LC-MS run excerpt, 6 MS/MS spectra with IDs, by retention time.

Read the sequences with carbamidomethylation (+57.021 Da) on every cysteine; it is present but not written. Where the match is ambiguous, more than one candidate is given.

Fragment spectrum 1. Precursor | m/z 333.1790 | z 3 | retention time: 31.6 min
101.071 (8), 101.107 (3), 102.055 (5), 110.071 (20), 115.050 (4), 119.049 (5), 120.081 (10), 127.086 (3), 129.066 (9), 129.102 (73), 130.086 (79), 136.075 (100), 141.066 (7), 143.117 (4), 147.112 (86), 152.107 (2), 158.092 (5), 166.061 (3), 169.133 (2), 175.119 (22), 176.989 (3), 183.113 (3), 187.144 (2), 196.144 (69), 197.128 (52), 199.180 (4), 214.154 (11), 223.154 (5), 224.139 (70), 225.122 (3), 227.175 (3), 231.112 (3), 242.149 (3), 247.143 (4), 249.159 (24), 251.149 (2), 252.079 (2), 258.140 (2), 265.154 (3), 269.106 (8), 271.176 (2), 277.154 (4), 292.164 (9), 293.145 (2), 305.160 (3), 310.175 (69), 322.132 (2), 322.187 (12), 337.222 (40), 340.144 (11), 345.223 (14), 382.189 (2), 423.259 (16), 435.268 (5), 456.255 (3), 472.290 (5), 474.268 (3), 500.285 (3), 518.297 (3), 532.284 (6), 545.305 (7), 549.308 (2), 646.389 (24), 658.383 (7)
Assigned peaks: 175.119 is y1 | 345.223 is y3 | 474.268 is y4 | 545.305 is y5 | 658.383 is y6 | 340.144 is b3 | 158.092 is y1-NH3 | 271.176 is y2-NH3 | 456.255 is y4-H2O | 322.132 is b3-H2O | 102.055 is immonium E | 110.071 is immonium H
Sequence: AMHIAEGIR
Reliability: 90%
Chemical formula: C42H72N14O12S
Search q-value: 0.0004
Order taken from the database: A1-H3, G7-I8

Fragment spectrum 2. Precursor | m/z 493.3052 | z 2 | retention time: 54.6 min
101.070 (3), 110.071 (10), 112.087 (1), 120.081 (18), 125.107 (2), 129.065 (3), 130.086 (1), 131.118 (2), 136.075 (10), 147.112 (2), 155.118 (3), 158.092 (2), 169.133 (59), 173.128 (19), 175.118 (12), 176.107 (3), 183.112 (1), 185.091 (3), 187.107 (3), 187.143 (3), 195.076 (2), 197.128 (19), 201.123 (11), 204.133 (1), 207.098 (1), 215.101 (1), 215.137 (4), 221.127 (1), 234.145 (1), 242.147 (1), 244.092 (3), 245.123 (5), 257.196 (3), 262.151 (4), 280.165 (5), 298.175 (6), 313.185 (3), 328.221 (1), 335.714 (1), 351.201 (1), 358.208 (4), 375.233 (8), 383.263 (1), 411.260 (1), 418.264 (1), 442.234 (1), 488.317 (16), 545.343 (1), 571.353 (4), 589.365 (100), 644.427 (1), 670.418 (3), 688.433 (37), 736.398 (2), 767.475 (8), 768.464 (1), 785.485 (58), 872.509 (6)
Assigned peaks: 175.118 is y1 | 262.151 is y2 | 375.233 is y3 | 488.317 is y4 | 589.365 is y5 | 688.433 is y6 | 785.485 is y7 | 872.509 is y8 | 201.123 is b2 | 298.175 is b3 | 158.092 is y1-NH3 | 245.123 is y2-NH3 | 358.208 is y3-NH3 | 571.353 is y5-H2O | 670.418 is y6-H2O | 335.714 is y6-H2O²⁺ | 767.475 is y7-H2O | 768.464 is y7-NH3 | 183.112 is b2-H2O | 280.165 is b3-H2O | 173.128 is a2 | 169.133 is PV-CO internal | 185.091 is SP internal | 187.143 is TL-CO internal | 197.128 is PV internal | 215.137 is TL internal | 328.221 is TLL internal | 411.260 is PVTL internal | 112.087 is immonium R-NH3
Sequence: LSPVTLLSR
Reliability: 99%
Chemical formula: C44H80N12O13
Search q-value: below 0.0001
Order taken from the database: none

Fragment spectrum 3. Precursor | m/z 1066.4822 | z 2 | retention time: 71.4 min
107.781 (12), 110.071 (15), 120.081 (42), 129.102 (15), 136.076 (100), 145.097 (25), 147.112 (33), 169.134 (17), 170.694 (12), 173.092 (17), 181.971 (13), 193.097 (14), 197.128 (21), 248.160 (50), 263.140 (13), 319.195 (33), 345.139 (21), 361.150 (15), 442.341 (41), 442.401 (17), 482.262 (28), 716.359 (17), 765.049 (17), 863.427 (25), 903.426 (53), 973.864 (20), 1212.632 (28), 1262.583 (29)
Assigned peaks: 147.112 is y1 | 248.160 is y2 | 319.195 is y3 | 482.262 is y4 | 716.359 is y6 | 863.427 is y7 | 173.092 is b2 | 345.139 is b4 | 129.102 is y1-H2O | 145.097 is a2 | 120.081 is immonium F | 136.076 is immonium Y
Sequence: TADGYGGTFGDAGVFSFYATK
Reliability: 90%
Chemical formula: C98H134N22O32
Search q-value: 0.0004
Order taken from the database: T1-A2, D3-G4, Y5-V14, S16-F17

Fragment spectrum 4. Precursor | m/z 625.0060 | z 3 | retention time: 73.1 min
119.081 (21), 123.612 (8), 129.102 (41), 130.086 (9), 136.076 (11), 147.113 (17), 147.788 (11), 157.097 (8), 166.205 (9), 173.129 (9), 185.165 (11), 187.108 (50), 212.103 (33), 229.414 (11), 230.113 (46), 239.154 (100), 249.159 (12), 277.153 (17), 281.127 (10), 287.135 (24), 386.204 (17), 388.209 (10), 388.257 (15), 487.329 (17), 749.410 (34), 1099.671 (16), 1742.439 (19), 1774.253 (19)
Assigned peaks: 147.113 is y1 | 388.257 is y3 | 487.329 is y4 | 749.410 is y6 | 230.113 is b2 | 287.135 is b3 | 386.204 is b4 | 129.102 is y1-H2O | 130.086 is y1-NH3 | 212.103 is b2-H2O
Sequence: TQGVVIDPNSIFDVQIK
Reliability: 90%
Chemical formula: C84H137N21O27
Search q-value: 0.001
Order taken from the database: T1-Q2, V5-I11, F12-D13, Q15-I16

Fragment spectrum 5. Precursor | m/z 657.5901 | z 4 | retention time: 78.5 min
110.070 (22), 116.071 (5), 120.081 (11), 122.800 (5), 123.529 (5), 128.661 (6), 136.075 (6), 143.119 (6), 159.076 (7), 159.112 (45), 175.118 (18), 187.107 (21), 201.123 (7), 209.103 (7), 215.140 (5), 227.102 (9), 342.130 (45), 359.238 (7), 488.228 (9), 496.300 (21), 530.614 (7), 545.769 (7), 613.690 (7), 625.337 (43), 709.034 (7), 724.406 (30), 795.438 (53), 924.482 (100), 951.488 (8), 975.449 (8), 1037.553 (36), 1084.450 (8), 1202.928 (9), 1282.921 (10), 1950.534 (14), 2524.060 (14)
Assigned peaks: 175.118 is y1 | 359.238 is y3 | 496.300 is y4 | 625.337 is y5 | 724.406 is y6 | 795.438 is y7 | 924.482 is y8 | 709.034 is y19³⁺ | 187.107 is b2 | 159.112 is a2 | 159.076 is TG internal | 201.123 is SL internal | 209.103 is AH internal | 227.102 is PE internal | 342.130 is PED internal | 110.070 is immonium H
Sequence: VSTGGTPQAHSLPEDIIEAVEHAIR
Reliability: 90%
Chemical formula: C113H183N33O39
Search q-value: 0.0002
Order taken from the database: V1-S2, T3-T6, P7-I17, A23-I24

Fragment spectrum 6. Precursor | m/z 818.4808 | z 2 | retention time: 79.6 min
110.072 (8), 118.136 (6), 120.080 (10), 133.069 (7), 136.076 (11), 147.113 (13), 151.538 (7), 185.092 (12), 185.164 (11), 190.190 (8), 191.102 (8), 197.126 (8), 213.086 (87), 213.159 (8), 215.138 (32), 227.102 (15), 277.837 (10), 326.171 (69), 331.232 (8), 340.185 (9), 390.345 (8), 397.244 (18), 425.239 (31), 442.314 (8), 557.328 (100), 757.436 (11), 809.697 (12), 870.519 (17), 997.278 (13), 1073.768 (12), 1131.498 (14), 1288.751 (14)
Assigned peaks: 147.113 is y1 | 331.232 is y3 | 557.328 is y5 | 757.436 is y7 | 870.519 is y8 | 340.185 is b3 | 215.138 is a2 | 326.171 is IPD internal | 425.239 is PDLV internal
Sequence: EIPDLVVLSIPEIAK
Reliability: 90%
Chemical formula: C76H130N16O23
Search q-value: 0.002
Order taken from the database: E1-P3, D4-V7, S9-I10, P11-E12, I13-A14

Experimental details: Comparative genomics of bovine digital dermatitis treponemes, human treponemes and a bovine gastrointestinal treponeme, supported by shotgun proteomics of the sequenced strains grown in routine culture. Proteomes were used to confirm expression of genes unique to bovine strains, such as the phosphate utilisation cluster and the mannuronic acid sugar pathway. Sample details: material: cell pellet. The peptides come from proteins digested with trypsin. Acquisition was done on Q Exactive.